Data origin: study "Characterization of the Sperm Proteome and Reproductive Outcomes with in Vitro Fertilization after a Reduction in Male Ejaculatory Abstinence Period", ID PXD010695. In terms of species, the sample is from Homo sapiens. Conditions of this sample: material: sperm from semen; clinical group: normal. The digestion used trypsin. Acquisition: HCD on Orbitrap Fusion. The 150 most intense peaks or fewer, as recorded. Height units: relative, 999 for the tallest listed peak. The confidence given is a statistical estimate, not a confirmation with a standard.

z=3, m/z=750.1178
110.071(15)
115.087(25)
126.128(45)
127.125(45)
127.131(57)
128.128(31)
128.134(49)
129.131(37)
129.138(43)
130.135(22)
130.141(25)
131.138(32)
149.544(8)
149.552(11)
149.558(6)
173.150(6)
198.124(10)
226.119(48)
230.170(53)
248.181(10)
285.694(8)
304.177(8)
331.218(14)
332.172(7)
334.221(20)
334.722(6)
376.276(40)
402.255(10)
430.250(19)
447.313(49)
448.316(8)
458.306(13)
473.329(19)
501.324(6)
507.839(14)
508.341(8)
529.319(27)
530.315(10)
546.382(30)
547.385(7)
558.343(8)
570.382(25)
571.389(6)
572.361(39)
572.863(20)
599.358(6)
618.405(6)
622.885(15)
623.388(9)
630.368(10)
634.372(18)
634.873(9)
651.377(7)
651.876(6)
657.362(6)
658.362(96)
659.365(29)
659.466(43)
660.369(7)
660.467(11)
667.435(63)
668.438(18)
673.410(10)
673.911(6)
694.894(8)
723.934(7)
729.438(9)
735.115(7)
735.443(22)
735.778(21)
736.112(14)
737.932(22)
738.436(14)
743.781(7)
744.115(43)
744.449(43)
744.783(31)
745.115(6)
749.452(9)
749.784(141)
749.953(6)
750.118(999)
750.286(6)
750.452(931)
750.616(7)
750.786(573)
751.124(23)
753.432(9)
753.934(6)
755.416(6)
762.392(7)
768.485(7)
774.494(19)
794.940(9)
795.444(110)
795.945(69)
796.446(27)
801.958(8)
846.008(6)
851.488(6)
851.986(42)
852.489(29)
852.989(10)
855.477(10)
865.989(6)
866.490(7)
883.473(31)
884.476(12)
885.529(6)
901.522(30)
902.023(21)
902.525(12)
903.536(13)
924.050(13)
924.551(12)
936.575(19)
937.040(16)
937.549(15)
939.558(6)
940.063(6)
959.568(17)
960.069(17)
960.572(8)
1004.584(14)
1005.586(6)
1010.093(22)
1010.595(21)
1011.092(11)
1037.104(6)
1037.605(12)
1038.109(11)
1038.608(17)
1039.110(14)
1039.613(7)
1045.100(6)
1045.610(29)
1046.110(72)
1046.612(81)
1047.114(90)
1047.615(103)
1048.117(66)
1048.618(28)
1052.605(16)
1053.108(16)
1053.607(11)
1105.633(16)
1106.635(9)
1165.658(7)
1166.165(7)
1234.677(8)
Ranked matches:
  [+229.1629]-TAGVK[+229.1629]VETTEDLVAK[+229.1629] (confident)
Formula: C91[13C]12H177N20[15N]3O31
Monoisotopic mass: 2247.3294 Da
Matched intensity: 71%
Bond coverage: 13 of 14
Measured neutral mass: 2247.332 Da
Fragment matches: 376.28 -> y1, 447.31 -> y2, 546.38 -> y3, 659.47 -> y4, 774.49 -> y5, 903.54 -> y6, 1004.58 -> y7, 1105.63 -> y8, 1234.68 -> y9, 846.01 -> y11++, 924.05 -> y13++, 959.57 -> y14++, 331.22 -> b1, 402.26 -> b2, 558.34 -> b4, 458.31 -> b5++, 507.84 -> b6++, 572.36 -> b7++, 622.89 -> b8++, 673.41 -> b9++, 737.93 -> b10++, 795.44 -> b11++, 851.99 -> b12++, 901.52 -> b13++, 937.04 -> b14++, 885.53 -> y6-H2O, 744.12 -> parent-H2O+++, 750.12 -> parent+++, 230.17 -> tag ion, 126.13 -> reporter, 127.13 -> reporter, 127.13 -> reporter, 128.13 -> reporter, 128.13 -> reporter, 129.13 -> reporter, 129.14 -> reporter, 130.14 -> reporter, 130.14 -> reporter, 131.14 -> reporter, 448.32 -> y2 isotope, 508.34 -> b6++ isotope, 547.39 -> y3 isotope, 572.86 -> b7++ isotope, 623.39 -> b8++ isotope, 660.47 -> y4 isotope, 673.91 -> b9++ isotope, 738.44 -> b10++ isotope, 744.45 -> parent-H2O+++ isotope, 744.78 -> parent-H2O+++ 2nd isotope, 745.12 -> parent-H2O+++ 3rd isotope, 750.45 -> parent+++ isotope, 750.79 -> parent+++ 2nd isotope, 751.12 -> parent+++ 3rd isotope, 795.95 -> b11++ isotope, 796.45 -> b11++ 2nd isotope, 852.49 -> b12++ isotope, 852.99 -> b12++ 2nd isotope, 902.02 -> b13++ isotope, 902.53 -> b13++ 2nd isotope, 924.55 -> y13++ isotope, 937.55 -> b14++ isotope, 960.07 -> y14++ isotope, 960.57 -> y14++ 2nd isotope, 1005.59 -> y7 isotope, 1106.64 -> y8 isotope